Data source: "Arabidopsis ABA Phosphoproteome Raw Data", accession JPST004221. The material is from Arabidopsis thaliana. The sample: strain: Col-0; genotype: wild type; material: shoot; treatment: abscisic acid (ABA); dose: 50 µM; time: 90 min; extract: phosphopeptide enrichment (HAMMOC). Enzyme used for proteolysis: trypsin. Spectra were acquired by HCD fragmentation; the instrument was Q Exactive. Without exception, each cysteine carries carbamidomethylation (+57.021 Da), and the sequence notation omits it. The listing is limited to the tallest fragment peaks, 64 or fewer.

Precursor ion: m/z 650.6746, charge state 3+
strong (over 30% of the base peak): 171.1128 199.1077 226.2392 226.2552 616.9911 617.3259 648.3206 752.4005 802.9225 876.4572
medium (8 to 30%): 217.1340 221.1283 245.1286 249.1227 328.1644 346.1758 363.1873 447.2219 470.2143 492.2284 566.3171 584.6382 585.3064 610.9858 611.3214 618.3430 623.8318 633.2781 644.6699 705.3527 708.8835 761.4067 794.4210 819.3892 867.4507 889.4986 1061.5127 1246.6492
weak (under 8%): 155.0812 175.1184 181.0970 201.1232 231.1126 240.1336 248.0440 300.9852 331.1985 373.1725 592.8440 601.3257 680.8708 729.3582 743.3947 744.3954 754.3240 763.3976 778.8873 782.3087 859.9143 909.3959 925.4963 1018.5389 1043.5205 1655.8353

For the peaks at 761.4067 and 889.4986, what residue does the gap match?
The residue matching the gap of 128.0919 is lysine (K), residue mass 128.0950.

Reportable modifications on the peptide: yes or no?
No, there is none to report.

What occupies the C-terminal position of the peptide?
It is lysine (K).

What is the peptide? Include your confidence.
TPFTSGLDLEKIGVETDK
Probability correct: 99%

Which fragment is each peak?
363.19 is y3+, 492.23 is y4+, 648.32 is y6+, 761.41 is y7+, 889.50 is y8+, 1018.54 is y9+, 566.32 is y10++, 1246.65 is y11+, 623.83 is y11++, 708.88 is y13++, 752.40 is y14++, 802.92 is y15++, 876.46 is y16++, 584.64 is y16+++, 616.99 is y17+++, 199.11 is b2+, 346.18 is b3+, 447.22 is b4+, 819.39 is b8+, 1061.51 is b10+, 794.42 is b15++, 743.39 is y7-H2O+, 867.45 is y16-H2O++, 181.10 is b2-H2O+, 328.16 is b3-H2O+, 171.11 is a2+, 644.67 is precursor-H2O+++, 217.13 is internal PF-CO, 221.13 is internal FT-CO, 231.11 is internal FT-H2O, 245.13 is internal PF, 249.12 is internal FT, 373.17 is internal SGLD, 617.33 is y17+++ M+1